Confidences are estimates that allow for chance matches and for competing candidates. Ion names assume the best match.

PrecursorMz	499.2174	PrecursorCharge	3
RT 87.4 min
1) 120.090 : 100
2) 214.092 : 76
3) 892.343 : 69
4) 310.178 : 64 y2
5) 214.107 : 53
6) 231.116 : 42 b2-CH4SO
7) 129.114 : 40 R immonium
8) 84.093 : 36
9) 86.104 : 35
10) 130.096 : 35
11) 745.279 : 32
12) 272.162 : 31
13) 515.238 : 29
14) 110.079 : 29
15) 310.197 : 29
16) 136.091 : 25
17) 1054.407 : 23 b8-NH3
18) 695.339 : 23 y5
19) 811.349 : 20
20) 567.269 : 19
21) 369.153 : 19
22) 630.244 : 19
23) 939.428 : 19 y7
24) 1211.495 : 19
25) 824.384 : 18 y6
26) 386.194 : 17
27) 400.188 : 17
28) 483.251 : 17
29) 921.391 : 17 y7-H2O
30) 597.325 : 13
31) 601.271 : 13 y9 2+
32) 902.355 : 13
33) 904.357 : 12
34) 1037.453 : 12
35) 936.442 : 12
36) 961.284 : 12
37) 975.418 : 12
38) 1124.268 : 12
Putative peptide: FM[Oxidation]FDDENRDYK (99%)
Modifications: oxidation on M2
Elemental formula: C65H90N16O23S
Calculated mass: 1494.6085 Da
Backbone bonds with an ion: 5 of 10
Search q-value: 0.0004
Measured neutral mass: 1494.630 Da

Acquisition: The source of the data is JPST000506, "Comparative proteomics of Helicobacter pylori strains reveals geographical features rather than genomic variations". Sample conditions: organism: Helicobacter pylori. The digesting enzyme was trypsin.